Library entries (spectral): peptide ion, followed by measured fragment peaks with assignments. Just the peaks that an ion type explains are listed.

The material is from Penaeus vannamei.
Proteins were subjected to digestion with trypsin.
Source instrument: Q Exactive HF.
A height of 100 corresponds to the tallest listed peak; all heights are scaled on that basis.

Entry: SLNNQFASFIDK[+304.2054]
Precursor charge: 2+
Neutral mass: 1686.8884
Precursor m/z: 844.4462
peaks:
101.072 ... 12 imm(Q),
173.128 ... 34 a2,
201.123 ... 28 b2,
357.149 ... 16 internal-NNQ,
429.210 ... 15 b4,
451.314 ... 100 y1,
540.244 ... 11 b5-NH3,
566.342 ... 43 y2,
679.428 ... 24 y3,
826.499 ... 17 y4,
913.528 ... 28 y5,
984.564 ... 27 y6,
1131.630 ... 18 y7
$$$$
How sure: very high